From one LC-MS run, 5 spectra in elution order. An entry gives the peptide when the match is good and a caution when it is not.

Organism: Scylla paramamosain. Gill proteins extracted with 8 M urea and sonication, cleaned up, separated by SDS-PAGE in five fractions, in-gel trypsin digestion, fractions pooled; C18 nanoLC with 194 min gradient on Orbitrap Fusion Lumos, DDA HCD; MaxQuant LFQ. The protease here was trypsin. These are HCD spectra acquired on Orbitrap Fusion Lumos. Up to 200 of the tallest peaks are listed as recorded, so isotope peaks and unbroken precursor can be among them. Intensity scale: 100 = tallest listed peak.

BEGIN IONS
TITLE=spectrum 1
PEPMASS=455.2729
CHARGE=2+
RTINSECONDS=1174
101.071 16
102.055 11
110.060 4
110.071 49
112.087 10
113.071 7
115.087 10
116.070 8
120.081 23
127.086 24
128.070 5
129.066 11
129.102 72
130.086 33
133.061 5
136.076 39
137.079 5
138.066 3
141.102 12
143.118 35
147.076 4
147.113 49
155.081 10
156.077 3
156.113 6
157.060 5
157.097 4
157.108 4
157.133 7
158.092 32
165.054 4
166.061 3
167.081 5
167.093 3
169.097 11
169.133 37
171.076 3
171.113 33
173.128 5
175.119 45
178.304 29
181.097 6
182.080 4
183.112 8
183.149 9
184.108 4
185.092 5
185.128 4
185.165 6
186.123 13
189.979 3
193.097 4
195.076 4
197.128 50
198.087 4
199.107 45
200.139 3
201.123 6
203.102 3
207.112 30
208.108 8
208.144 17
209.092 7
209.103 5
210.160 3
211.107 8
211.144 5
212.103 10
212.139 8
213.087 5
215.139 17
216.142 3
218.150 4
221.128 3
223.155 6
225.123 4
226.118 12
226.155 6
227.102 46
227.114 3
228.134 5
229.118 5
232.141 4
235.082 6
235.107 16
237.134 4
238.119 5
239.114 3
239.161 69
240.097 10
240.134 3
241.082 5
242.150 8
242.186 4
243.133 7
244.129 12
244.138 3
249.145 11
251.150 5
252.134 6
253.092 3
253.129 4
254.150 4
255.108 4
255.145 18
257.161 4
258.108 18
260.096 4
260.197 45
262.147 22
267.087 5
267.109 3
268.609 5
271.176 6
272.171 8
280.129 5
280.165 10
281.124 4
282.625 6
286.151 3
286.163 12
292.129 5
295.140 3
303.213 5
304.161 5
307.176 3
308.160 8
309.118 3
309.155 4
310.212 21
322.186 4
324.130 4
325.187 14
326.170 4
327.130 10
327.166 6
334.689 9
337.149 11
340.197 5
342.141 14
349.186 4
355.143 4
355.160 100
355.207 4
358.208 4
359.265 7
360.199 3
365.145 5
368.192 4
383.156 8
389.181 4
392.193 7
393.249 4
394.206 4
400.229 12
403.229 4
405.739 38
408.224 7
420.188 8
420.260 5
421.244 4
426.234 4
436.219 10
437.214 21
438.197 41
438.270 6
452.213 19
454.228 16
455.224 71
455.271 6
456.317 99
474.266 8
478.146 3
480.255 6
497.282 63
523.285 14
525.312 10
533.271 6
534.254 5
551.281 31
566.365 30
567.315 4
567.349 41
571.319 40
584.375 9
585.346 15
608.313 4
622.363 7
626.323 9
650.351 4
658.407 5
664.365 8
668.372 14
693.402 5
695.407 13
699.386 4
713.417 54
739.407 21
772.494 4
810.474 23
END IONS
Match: VPEQPVIK, probable
Residues whose order the peaks leave open: Q4-P5
Identified fragments: 101.071 = imm(Q); 102.055 = imm(E); 129.102 = y1-H2O; 130.086 = y1-NH3; 147.113 = y1; 169.133 = a2; 197.128 = b2; 242.186 = y2-H2O; 260.197 = y2; 308.160 = b3-H2O; 310.212 = int PVI; 325.187 = int QPV; 326.170 = b3; 337.149 = int PEQ-H2O; 355.160 = int PEQ; 359.265 = y3; 405.739 = y7^2; 436.219 = b4-H2O; 438.270 = int QPVI; 452.213 = int PEQP; 454.228 = int EQPV; 455.271 = prec^2; 523.285 = a5; 533.271 = b5-H2O; 534.254 = b5-NH3; 551.281 = b5; 567.349 = y5-NH3; 584.375 = y5; 650.351 = b6; 664.365 = int PEQPVI; 695.407 = y6-H2O; 713.417 = y6; 810.474 = y7

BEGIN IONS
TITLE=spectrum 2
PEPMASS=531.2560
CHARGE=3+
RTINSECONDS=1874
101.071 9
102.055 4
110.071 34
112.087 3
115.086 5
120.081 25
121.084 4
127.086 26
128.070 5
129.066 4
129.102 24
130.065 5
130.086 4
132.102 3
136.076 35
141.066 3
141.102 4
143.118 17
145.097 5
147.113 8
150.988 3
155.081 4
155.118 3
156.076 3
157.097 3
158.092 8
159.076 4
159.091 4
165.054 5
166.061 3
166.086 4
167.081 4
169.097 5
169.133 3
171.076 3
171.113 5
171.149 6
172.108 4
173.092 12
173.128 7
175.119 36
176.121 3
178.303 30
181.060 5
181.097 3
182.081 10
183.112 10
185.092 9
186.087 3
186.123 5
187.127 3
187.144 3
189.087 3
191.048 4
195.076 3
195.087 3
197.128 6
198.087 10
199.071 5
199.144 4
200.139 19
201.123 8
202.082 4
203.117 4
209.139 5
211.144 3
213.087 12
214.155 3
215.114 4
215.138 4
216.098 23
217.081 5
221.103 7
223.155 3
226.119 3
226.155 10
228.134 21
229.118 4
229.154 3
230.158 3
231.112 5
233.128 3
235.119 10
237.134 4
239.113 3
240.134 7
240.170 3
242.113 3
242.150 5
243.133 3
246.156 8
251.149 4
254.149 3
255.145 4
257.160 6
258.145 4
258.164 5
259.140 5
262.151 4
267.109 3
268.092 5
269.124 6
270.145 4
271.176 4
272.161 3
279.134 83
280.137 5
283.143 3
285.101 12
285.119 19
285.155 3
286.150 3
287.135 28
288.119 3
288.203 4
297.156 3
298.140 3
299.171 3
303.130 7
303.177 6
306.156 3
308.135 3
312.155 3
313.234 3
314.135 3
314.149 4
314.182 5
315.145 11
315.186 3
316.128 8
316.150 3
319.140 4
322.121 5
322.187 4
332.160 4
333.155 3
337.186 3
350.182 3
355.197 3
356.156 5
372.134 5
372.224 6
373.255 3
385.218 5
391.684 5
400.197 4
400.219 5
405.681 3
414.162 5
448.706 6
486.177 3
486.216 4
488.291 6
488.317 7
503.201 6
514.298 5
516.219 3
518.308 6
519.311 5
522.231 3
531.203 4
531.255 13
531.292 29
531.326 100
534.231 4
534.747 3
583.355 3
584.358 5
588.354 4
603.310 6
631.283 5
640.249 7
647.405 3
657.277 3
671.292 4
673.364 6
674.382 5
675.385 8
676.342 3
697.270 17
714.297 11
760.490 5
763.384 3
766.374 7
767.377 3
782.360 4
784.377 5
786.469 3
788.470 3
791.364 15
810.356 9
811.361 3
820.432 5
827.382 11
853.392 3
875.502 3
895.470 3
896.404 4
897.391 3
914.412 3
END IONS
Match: no confident match

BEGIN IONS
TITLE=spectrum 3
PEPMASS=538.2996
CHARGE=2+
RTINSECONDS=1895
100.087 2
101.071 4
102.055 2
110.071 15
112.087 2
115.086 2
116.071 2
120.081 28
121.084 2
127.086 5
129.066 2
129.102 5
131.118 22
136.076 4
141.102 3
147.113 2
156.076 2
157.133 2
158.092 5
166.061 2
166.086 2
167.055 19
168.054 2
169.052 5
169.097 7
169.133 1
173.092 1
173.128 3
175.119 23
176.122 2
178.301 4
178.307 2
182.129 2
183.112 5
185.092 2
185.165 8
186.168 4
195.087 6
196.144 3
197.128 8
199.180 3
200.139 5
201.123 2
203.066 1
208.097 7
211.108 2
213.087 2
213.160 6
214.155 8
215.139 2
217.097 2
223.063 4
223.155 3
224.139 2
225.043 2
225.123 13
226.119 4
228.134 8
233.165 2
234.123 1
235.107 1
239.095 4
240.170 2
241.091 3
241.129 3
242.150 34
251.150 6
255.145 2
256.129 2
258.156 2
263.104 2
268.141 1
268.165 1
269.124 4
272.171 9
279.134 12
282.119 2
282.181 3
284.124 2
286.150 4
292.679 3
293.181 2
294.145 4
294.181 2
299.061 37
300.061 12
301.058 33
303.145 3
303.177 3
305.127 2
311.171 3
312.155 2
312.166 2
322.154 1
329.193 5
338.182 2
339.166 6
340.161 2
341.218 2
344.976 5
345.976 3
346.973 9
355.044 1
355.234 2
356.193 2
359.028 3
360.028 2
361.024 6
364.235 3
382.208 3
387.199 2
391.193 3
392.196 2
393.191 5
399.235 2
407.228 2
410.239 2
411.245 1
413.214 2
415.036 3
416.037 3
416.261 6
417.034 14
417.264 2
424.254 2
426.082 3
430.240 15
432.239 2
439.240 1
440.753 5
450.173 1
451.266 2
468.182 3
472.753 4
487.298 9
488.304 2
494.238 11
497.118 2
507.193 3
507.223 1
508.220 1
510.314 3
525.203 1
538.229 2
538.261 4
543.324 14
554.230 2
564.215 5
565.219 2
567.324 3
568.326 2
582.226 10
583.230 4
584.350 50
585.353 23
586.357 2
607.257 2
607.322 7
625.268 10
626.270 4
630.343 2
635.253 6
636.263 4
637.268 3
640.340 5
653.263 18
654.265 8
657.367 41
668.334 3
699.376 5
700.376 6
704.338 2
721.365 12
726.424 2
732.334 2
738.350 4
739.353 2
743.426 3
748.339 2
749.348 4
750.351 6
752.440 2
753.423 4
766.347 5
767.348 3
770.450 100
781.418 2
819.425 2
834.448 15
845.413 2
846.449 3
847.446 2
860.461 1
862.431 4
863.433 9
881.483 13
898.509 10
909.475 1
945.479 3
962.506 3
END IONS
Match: IQLNLTAM(ox)R, secure
Residues whose order the peaks leave open: none
Identified fragments: 101.071 = imm(Q); 112.087 = imm(R-NH3); 158.092 = y1-NH3; 175.119 = y1; 176.122 = y1 iso1; 214.155 = a2; 224.139 = b2-H2O; 225.123 = b2-NH3; 242.150 = b2; 258.156 = y2-CH4SO; 305.127 = y2-NH3; 322.154 = y2; 329.193 = y3-CH4SO; 355.234 = b3; 393.191 = y3; 430.240 = y4-CH4SO; 451.266 = b4-H2O; 472.753 = y8-H2O^2; 494.238 = y4; 543.324 = y5-CH4SO; 607.322 = y5; 657.367 = y6-CH4SO; 704.338 = y6-NH3; 721.365 = y6; 770.450 = y7-CH4SO; 834.448 = y7; 898.509 = y8-CH4SO; 945.479 = y8-NH3; 962.506 = y8

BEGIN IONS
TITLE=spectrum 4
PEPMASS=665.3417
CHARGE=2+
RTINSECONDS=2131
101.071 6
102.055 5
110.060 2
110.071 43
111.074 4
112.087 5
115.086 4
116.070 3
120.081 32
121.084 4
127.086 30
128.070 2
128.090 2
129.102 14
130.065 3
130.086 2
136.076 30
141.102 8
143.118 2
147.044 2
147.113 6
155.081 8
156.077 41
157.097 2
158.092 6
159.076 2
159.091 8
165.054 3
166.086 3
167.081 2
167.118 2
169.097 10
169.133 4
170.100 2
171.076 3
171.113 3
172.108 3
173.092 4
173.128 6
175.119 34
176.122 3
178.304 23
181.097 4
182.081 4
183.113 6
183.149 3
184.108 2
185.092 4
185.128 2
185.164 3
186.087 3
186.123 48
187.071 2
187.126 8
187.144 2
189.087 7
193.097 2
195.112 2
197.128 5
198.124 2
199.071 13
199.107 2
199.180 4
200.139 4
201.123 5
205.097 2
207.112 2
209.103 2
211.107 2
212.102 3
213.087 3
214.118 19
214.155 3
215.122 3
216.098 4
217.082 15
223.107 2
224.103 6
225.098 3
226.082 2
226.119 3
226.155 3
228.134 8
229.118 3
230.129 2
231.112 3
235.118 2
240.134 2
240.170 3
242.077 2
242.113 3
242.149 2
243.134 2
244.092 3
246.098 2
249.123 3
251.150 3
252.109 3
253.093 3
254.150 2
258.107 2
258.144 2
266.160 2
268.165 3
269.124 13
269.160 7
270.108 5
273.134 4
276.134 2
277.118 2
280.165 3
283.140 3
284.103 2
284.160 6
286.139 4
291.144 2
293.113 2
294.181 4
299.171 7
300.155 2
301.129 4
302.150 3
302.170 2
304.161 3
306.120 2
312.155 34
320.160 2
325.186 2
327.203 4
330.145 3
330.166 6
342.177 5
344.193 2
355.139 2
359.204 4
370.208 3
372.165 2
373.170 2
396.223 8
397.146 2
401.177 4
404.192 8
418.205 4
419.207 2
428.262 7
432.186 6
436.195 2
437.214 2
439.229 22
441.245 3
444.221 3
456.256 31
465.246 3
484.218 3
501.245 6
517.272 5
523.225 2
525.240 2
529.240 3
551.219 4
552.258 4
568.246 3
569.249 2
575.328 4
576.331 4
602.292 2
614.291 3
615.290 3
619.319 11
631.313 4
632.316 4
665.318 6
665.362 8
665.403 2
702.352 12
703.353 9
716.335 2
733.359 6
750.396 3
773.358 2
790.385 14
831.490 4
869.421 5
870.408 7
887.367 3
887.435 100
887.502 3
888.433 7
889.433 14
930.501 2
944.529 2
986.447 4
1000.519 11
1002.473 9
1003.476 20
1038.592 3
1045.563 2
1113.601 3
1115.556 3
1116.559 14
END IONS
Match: DTILPGNYPPSR, secure
Residues whose order the peaks leave open: D1-T2, P10-S11
Identified fragments: 112.087 = imm(R-NH3); 136.076 = imm(Y); 158.092 = y1-NH3; 175.119 = y1; 176.122 = y1 iso1; 189.087 = a2; 199.071 = b2-H2O; 217.082 = b2; 268.165 = int LPG; 269.124 = int PGN; 302.170 = a3; 312.155 = b3-H2O; 330.166 = b3; 342.177 = y3-NH3; 359.204 = y3; 432.186 = int PGNY; 439.229 = y4-NH3; 444.221 = y8^2; 456.256 = y4; 529.240 = int PGNYP; 602.292 = y5-NH3; 619.319 = y5; 716.335 = y6-NH3; 733.359 = y6; 773.358 = y7-NH3; 790.385 = y7; 869.421 = y8-H2O; 870.408 = y8-NH3; 887.435 = y8; 888.433 = y8 iso1; 1000.519 = y9; 1113.601 = y10

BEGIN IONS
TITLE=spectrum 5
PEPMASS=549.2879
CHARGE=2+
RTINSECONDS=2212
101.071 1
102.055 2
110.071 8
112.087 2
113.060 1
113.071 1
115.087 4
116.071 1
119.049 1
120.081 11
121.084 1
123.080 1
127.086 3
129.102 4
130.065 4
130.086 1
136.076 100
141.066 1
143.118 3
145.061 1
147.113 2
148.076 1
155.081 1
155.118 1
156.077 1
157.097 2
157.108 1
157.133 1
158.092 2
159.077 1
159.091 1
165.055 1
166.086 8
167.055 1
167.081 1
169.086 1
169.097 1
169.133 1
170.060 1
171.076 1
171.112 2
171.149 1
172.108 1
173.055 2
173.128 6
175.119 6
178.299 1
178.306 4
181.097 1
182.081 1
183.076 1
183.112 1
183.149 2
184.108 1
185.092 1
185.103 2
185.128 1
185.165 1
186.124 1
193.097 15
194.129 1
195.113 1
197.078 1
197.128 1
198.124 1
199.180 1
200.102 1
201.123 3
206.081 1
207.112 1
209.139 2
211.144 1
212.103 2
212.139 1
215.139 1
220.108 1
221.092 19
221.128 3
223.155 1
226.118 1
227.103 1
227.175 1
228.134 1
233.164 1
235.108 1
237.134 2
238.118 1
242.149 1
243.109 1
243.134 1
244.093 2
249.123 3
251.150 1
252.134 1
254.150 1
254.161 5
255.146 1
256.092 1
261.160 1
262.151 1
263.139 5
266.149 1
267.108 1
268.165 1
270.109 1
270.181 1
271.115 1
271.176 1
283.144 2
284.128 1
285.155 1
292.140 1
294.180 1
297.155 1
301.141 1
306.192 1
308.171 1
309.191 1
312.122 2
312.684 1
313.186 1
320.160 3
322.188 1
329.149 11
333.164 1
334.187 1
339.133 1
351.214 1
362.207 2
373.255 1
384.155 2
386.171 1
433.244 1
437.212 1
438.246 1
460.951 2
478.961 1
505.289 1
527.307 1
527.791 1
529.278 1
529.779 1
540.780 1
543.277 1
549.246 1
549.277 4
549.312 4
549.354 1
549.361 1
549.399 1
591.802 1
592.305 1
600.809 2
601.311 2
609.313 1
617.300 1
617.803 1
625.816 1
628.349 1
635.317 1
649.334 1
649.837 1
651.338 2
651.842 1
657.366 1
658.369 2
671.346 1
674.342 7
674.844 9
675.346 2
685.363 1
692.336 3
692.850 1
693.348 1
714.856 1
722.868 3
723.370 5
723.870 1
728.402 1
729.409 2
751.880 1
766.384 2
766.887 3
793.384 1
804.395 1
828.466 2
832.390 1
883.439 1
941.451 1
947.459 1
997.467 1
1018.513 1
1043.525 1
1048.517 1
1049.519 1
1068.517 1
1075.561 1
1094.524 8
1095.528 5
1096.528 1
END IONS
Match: not identified